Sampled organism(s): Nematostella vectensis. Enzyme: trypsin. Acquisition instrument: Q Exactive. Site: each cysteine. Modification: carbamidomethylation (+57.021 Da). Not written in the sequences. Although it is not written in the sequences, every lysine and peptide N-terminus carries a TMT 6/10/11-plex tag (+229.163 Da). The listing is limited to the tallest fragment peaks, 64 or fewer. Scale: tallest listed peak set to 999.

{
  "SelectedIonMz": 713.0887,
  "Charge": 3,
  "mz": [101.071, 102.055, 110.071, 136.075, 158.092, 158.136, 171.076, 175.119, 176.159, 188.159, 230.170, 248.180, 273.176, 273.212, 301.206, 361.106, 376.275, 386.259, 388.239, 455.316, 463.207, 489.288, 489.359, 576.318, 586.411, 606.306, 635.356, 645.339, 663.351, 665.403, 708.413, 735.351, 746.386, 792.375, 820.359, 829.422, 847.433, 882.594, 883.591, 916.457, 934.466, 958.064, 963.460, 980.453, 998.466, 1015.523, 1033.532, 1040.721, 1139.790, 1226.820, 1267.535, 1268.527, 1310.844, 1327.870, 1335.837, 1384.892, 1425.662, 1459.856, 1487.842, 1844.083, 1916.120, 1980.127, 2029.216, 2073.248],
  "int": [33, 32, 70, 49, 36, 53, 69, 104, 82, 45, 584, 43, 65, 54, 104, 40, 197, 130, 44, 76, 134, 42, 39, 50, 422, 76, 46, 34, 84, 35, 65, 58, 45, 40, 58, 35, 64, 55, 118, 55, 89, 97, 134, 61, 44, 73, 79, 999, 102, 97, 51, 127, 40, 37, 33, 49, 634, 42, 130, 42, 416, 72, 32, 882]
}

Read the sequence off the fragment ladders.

At charge 3+, a precursor m/z of 713.0887 gives a neutral mass of 2136.244 Da.

From the C-terminus, the y series, with water plus one proton (19.018) as its origin:
y1 376.275: +357.257 = K(+229.16)
y2 489.359: +113.084 = L/I
y3 586.411: +97.052 = P
y5 1040.721: +454.310 = a gap that could be K(+229.16) + P
y6 1139.790: +99.069 = V
y7 1226.820: +87.030 = S
y8 1327.870: +101.050 = T
Gap from the last y ion to MH+: 809.38 = residues left unassigned

b ions, from the N-terminus, starting at a proton (1.007):
b1 301.206: +300.199 = A with the terminal +229.16
b2 388.239: +87.033 = S
b3 489.288: +101.049 = T
b4 576.318: +87.030 = S
b5 663.351: +87.033 = S
b 998.466: +335.115 = residues left unassigned

Given the precursor mass, the b ion at 663.351 and the y ion at 1327.870 break bonds that are 147.04 apart: M(+15.99)

Sequence with mass gaps: ASTSSM[Oxidation]TSV{454.310}PLK. L = Leu or Ile.

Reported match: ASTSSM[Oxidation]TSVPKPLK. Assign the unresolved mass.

- PK[TMT6plex]: calculated 454.311, observed 454.310
Total: 2136.243 Da calculated, 2136.244 Da from the precursor.

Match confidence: 0.99
Peak assignments: {"230.17": "intact tag", "273.21": "a1", "301.21": "b1", "376.28": "y1", "388.24": "b2", "489.29": "b3", "489.36": "y2", "576.32": "b4", "586.41": "y3", "635.36": "a5", "645.34": "b5-H2O", "663.35": "b5", "746.39": "b6-CH4SO", "792.38": "b6-H2O", "847.43": "b7-CH4SO", "934.47": "b8-CH4SO", "980.45": "b8-H2O", "998.47": "b8", "1033.53": "b9-CH4SO", "1040.72": "y5", "1139.79": "y6", "1226.82": "y7", "1310.84": "y8-NH3", "1327.87": "y8", "1487.84": "b11-CH4SO"}